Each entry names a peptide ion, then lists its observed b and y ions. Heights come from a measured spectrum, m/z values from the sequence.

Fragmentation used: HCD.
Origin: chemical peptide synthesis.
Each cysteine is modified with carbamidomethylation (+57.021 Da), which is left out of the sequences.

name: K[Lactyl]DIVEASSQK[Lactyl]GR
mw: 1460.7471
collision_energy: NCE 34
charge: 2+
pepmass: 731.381
x: [175.119, 232.140, 316.150, 429.234, 432.257, 517.267, 528.303, 560.315, 647.347, 657.345, 728.383, 734.379, 805.416, 934.459, 1033.527, 1146.611, 1261.638]
abundance: [94, 62, 785, 768, 57, 8, 52, 44, 150, 18, 10, 366, 594, 1000, 837, 313, 182]
ann: ["y1+", "y2+", "b2+", "b3+", "y3+", "y9++", "b4+", "y4+", "y5+", "b5+", "b6+", "y6+", "y7+", "y8+", "y9+", "y10+", "y11+"]

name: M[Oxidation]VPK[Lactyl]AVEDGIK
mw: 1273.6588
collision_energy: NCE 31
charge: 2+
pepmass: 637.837
x: [147.113, 247.111, 260.197, 308.162, 317.218, 344.164, 422.218, 432.245, 479.731, 514.785, 544.280, 561.288, 564.319, 615.317, 660.356, 714.385, 731.393, 931.509, 958.455, 1015.477, 1028.562, 1128.561]
abundance: [197, 227, 25, 13, 132, 75, 6, 43, 6, 1000, 44, 41, 51, 32, 68, 11, 127, 68, 5, 3, 753, 7]
ann: ["y1+", "b2+", "y2+", "b5++", "y3+", "b3+", "b7++", "y4+", "b8++", "y9++", "b4+", "y5+", "y10++", "b5+", "y6+", "b6+", "y7+", "y8+", "b8+", "b9+", "y9+", "b10+"]

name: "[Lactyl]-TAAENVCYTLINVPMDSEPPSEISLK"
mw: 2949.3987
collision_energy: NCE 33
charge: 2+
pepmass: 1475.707
x: [147.113, 347.229, 460.313, 589.356, 773.440, 870.493, 999.536, 1086.568]
abundance: [32, 121, 63, 34, 63, 1000, 39, 88]
ann: ["y1+", "y3+", "y4+", "y5+", "y7+", "y8+", "y9+", "y10+"]

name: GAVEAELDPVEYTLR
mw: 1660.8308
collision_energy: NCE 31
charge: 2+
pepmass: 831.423
x: [129.066, 175.119, 228.134, 288.203, 357.177, 389.251, 428.214, 496.756, 552.314, 557.257, 670.341, 681.357, 780.425, 785.368, 877.478, 882.420, 981.489, 992.505, 1105.589, 1234.631, 1305.668, 1434.711, 1487.726, 1533.780]
abundance: [46, 138, 267, 20, 145, 42, 97, 7, 132, 96, 21, 77, 53, 25, 1000, 3, 8, 405, 280, 253, 227, 95, 4, 4]
ann: ["b2+", "y1+", "b3+", "y2+", "b4+", "y3+", "b5+", "y8++", "y4+", "b6+", "b7+", "y5+", "y6+", "b8+", "y7+", "b9+", "b10+", "y8+", "y9+", "y10+", "y11+", "y12+", "b14+", "y13+"]

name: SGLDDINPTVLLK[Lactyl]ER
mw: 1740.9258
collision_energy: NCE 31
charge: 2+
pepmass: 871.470
x: [145.061, 175.119, 258.145, 304.162, 373.172, 488.199, 504.278, 617.362, 715.326, 730.446, 829.514, 930.562, 1027.615, 1141.658, 1238.663, 1254.742, 1369.769, 1597.880]
abundance: [99, 414, 124, 156, 307, 247, 51, 231, 38, 228, 191, 109, 1000, 824, 38, 79, 14, 42]
ann: ["b2+", "y1+", "b3+", "y2+", "b4+", "b5+", "y3+", "y4+", "b7+", "y5+", "y6+", "y7+", "y8+", "y9+", "b12+", "y10+", "y11+", "y13+"]

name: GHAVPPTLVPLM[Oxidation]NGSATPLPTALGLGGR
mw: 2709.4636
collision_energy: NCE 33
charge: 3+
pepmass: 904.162
x: [175.119, 195.088, 232.140, 266.125, 289.162, 365.193, 387.219, 402.246, 421.248, 436.753, 459.267, 462.246, 477.790, 526.317, 572.352, 576.840, 643.389, 660.346, 744.436, 773.430, 841.489, 872.499, 954.573, 1051.626, 1152.674, 1223.711, 1310.743, 1367.764]
abundance: [51, 86, 18, 321, 53, 233, 10, 13, 81, 9, 104, 19, 10, 18, 52, 12, 51, 22, 43, 148, 433, 345, 42, 1000, 212, 84, 38, 75]
ann: ["y1+", "b2+", "y2+", "b3+", "y3+", "b4+", "b8++", "y4+", "y9++", "b9++", "y5+", "b5+", "y10++", "y11++", "y6+", "y12++", "y7+", "b7+", "y8+", "b8+", "y9+", "b9+", "y10+", "y11+", "y12+", "y13+", "y14+", "y15+"]

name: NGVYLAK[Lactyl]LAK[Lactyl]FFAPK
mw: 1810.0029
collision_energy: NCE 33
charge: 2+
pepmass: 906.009
x: [136.074, 147.113, 172.072, 244.166, 271.140, 315.203, 434.203, 462.271, 547.287, 609.340, 618.325, 809.456, 818.441, 880.493, 993.577, 1193.693, 1264.730, 1377.814, 1540.877]
abundance: [325, 123, 517, 527, 1000, 292, 147, 156, 30, 299, 52, 231, 40, 373, 442, 333, 417, 202, 265]
ann: ["Imm-Y", "y1+", "b2+", "y2+", "b3+", "y3+", "b4+", "y4+", "b5+", "y5+", "b6+", "y6+", "b7+", "y7+", "y8+", "y9+", "y10+", "y11+", "y12+"]

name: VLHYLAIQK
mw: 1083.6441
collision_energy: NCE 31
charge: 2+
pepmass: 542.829
x: [147.113, 213.160, 275.171, 350.219, 368.224, 388.255, 436.753, 459.293, 493.295, 572.377, 626.366, 697.403, 735.440, 810.487, 872.499, 938.546]
abundance: [815, 262, 276, 319, 41, 83, 1000, 73, 48, 56, 186, 398, 797, 114, 279, 20]
ann: ["y1+", "b2+", "y2+", "b3+", "y6++", "y3+", "y7++", "y4+", "y8++", "y5+", "b5+", "b6+", "y6+", "b7+", "y7+", "b8+"]

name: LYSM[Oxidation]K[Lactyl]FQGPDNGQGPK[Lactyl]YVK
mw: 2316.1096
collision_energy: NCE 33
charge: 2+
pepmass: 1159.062
x: [147.113, 277.155, 364.187, 409.245, 706.413, 763.435, 948.515, 1062.558, 1177.585, 1274.638, 1331.659, 1459.718, 1606.786]
abundance: [240, 156, 249, 359, 536, 805, 261, 372, 141, 395, 1000, 146, 302]
ann: ["y1+", "b2+", "b3+", "y3+", "y5+", "y6+", "y8+", "y9+", "y10+", "y11+", "y12+", "y13+", "y14+"]

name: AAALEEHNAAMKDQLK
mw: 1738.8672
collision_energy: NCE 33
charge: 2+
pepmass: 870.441
x: [143.081, 147.113, 214.119, 260.197, 327.203, 388.255, 707.343, 763.885, 904.492, 1352.626, 1413.679, 1480.685, 1526.763]
abundance: [17, 297, 1000, 285, 854, 35, 196, 161, 42, 76, 522, 167, 66]
ann: ["b2+", "y1+", "b3+", "y2+", "b4+", "y3+", "y12++", "y13++", "y8+", "b13+", "y12+", "b14+", "y13+"]

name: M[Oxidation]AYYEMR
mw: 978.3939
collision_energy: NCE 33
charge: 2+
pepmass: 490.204
x: [175.119, 219.080, 306.159, 382.143, 435.202, 598.265, 761.329, 832.366]
abundance: [700, 297, 676, 162, 382, 1000, 969, 263]
ann: ["y1+", "b2+", "y2+", "b3+", "y3+", "y4+", "y5+", "y6+"]